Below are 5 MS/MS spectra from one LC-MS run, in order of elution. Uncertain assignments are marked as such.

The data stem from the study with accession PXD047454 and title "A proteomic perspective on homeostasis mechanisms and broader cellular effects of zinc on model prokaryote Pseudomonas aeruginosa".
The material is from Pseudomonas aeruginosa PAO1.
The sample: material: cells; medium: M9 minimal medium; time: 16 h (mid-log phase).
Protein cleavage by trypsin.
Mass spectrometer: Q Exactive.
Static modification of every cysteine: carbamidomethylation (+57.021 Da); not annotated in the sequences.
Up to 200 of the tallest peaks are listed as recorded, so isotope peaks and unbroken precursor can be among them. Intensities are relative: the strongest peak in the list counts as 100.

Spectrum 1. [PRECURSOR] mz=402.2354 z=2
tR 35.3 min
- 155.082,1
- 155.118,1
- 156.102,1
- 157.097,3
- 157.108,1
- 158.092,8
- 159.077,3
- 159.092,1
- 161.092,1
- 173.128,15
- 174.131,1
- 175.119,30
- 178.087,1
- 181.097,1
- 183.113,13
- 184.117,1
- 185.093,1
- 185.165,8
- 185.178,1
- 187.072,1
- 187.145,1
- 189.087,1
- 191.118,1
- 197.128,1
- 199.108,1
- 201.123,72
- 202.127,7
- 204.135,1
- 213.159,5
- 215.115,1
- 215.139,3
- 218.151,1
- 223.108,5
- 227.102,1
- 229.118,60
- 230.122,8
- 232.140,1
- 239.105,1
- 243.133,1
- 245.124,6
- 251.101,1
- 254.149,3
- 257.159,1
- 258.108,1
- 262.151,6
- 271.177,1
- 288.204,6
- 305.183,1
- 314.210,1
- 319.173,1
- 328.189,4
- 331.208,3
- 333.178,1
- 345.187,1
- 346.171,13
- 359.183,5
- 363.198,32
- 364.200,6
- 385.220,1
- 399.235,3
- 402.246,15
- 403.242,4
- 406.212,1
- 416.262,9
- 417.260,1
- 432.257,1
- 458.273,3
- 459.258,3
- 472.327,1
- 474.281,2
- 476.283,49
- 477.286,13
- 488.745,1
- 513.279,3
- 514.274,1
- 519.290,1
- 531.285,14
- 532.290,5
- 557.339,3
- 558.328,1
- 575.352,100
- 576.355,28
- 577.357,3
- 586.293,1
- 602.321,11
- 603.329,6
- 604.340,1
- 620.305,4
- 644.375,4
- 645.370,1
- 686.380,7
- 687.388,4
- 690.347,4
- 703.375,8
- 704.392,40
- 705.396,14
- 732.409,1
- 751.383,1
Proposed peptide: VEVITSR
Reliability: firm
Lower-ranked matches: none
Formula: C34H62N10O12
Intensity explained: 75%
From protein: N-acetyl-gamma-glutamyl-phosphate reductase (argC, Q9I5Q9)
Fragment assignments: 175.119 (y1), 262.151 (y2), 363.198 (y3), 476.283 (y4), 575.352 (y5), 704.392 (y6), 229.118 (b2), 328.189 (b3), 157.108 (y1-H2O), 158.092 (y1-NH3), 245.124 (y2-NH3), 345.187 (y3-H2O), 346.171 (y3-NH3), 458.273 (y4-H2O), 459.258 (y4-NH3), 557.339 (y5-H2O), 558.328 (y5-NH3), 686.380 (y6-H2O), 201.123 (a2), 161.092 (internal TS-CO), 185.165 (internal VI-CO), 187.145 (internal IT-CO), 189.087 (internal TS), 197.128 (internal IT-H2O), 213.159 (internal VI), 215.139 (internal IT), 314.210 (internal VIT), 202.127 (a2 M+1), 230.122 (b2 M+1), 364.200 (y3 M+1), 477.286 (y4 M+1), 576.355 (y5 M+1), 577.357 (y5 M+2), 687.388 (y6-H2O M+1), 705.396 (y6 M+1)

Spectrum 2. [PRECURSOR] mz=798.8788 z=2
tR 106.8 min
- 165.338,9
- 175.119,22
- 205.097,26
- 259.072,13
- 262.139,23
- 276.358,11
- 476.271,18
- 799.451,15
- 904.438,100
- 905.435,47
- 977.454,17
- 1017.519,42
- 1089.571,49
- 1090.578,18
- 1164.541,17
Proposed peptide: FGVEM(ox)IGANADTIDK
Reliability: good
Lower-ranked matches: none
Formula: C68H109N17O25S
Intensity explained: 60%
From protein: Carbamoyl phosphate synthase large chain (carB, P38100)
Fragment assignments: 262.139 (y2), 476.271 (y4), 904.438 (y9), 1017.519 (y10), 205.097 (b2), 905.435 (y9 M+1)

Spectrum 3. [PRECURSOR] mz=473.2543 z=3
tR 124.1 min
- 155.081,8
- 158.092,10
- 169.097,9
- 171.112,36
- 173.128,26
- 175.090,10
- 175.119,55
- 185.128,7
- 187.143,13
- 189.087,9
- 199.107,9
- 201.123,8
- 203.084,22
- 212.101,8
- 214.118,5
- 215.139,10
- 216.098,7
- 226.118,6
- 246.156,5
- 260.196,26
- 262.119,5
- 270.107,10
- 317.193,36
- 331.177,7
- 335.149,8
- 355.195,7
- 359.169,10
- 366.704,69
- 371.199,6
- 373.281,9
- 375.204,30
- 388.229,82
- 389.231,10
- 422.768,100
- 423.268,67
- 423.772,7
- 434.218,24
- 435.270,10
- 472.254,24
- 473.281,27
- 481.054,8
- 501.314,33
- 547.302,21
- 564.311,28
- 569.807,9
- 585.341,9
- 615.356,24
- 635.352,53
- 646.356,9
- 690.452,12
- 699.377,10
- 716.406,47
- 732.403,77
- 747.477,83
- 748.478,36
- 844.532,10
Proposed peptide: MAIGETVTNLAAAR
Reliability: firm
Lower-ranked matches: none
Formula: C59H104N18O20S
Intensity explained: 27%
From protein: Phosphoribosylformylglycinamidine synthase (purL, Q9HXN2)
Fragment assignments: 175.119 (y1), 246.156 (y2), 317.193 (y3), 388.229 (y4), 501.314 (y5), 615.356 (y6), 716.406 (y7), 203.084 (b2), 158.092 (y1-NH3), 371.199 (y4-NH3), 699.377 (y7-NH3), 175.090 (a2), 214.118 (internal AAA), 389.231 (y4 M+1)
Probably co-isolated: TPGGFIILK/2 at m/z 473.29, with 199.107 (b2), 260.196 (y2), 373.281 (y3), 690.452 (y6), 747.477 (y7), 844.532 (y8)

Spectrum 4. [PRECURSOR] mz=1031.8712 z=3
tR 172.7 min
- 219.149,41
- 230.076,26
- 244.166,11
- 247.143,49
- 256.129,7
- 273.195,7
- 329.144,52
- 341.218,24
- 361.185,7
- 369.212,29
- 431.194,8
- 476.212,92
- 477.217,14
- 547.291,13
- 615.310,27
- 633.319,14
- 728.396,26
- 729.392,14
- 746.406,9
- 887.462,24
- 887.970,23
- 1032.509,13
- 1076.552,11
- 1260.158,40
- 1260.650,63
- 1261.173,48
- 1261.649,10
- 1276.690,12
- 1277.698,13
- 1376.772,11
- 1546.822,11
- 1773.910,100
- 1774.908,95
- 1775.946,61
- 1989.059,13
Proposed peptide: FVNDVPTGIYTIPEISSIGKNESELTAAK
Reliability: tentative
Lower-ranked matches: none
Fragment assignments: 1773.910 (y17), 887.462 (y17^2), 1260.158 (y24^2), 247.143 (b2), 361.185 (b3), 476.212 (b4), 219.149 (a2), 230.076 (internal ND), 256.129 (internal PTG), 329.144 (internal VND), 369.212 (internal PTGI), 633.319 (internal PTGIYT), 477.217 (b4 M+1), 887.970 (y17^2 M+1), 1260.650 (y24^2 M+1), 1774.908 (y17 M+1)

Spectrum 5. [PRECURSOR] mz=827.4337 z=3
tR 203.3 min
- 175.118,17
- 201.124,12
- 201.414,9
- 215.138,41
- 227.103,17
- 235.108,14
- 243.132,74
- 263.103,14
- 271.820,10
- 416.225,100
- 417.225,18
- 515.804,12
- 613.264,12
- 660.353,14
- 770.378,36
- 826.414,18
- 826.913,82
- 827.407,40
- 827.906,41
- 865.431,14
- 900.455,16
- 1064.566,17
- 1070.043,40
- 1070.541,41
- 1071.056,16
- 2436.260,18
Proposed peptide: IEVPEIAEQLIDVMAAARDPGSR
Reliability: tentative
Lower-ranked matches: none
Fragment assignments: 175.118 (y1), 416.225 (y4), 900.455 (y9), 1070.043 (y20^2), 243.132 (b2), 215.138 (a2), 227.103 (internal PE), 417.225 (y4 M+1), 1070.541 (y20^2 M+1)